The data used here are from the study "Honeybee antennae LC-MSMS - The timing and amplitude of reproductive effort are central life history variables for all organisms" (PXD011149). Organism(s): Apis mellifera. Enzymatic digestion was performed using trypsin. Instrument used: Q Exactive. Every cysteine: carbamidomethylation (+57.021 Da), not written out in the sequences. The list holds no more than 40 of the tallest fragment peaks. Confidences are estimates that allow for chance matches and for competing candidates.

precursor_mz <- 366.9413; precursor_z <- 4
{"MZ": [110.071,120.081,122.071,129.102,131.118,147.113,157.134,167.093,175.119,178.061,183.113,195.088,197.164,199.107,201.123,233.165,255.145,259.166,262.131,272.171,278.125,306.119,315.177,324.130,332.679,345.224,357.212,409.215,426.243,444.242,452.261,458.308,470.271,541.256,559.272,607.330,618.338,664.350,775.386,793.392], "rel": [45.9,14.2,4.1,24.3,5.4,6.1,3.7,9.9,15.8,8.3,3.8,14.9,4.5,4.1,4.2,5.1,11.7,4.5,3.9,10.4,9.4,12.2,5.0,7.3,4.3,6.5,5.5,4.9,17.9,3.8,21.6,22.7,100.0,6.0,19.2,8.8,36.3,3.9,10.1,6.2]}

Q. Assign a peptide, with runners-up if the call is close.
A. KLDSDLEGHPTPR, 99%

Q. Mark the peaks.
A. y4 470.271; Imm-H 110.071; y4-H2O 452.261; b5 559.272; y1 175.119; internal GH 195.088; internal EGH-H2O 306.119; y2-NH3 255.145; y2 272.171; y7-H2O 775.386; internal GH-CO 167.093; y5 607.330; internal EGH 324.130; y7 793.392; b5-H2O 541.256; b3 357.212; y6^2+ 332.679; internal PT 199.107; y6 664.350; b4 444.242

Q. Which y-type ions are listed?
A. y1, y2, y4, y5, y6 and y7.

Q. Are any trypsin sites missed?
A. n = 1; after K1.

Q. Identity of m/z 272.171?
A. Identity of m/z 272.171: y2 - the last 2 residues (PR), charge 1+.